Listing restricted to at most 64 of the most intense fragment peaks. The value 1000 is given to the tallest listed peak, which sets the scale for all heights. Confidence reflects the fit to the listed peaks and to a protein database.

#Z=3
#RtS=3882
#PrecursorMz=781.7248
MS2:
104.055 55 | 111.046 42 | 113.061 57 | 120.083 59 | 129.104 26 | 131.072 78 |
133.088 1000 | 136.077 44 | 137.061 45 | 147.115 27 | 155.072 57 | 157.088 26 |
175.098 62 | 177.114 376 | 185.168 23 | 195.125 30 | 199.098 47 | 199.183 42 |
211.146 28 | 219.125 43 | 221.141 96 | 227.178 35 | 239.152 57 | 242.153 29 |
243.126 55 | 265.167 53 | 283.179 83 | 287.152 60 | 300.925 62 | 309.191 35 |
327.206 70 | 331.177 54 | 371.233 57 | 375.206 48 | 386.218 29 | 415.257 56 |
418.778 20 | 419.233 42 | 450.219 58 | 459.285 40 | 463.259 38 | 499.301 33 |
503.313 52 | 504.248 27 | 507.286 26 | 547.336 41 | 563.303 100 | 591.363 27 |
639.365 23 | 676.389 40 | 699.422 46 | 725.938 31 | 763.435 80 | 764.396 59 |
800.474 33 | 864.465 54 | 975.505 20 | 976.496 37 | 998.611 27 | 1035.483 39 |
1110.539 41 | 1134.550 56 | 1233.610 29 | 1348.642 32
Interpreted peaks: 450.219 -> y3, 563.303 -> y4, 676.389 -> y5, 864.465 -> y7, 1110.539 -> y9, 1035.483 -> b9, 1134.550 -> b10, 1233.610 -> b11, 1348.642 -> b12, 386.218 -> y3-CH4SO, 499.301 -> y4-CH4SO, 699.422 -> y6-CH4SO, 800.474 -> y7-CH4SO, 104.055 -> M immonium, 120.083 -> F immonium, 136.077 -> Y immonium
First choice: GTMFGYHQLVVDMTSLIQM[Oxidation]R
Match confidence: 90%
Calculated mass: 2342.1221 Da | Precursor error: +13.0 ppm | Share of listed intensity explained: 18% | Bonds covered: 8 of 19 | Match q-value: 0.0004

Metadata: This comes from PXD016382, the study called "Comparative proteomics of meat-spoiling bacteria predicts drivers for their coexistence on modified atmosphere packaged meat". Sample details: material: bacterial cells; medium: meat simulation medium; time: exponential growth phase. Proteins were digested with trypsin. Instrument used: Q Exactive HF-X. Fragmentation used: HCD.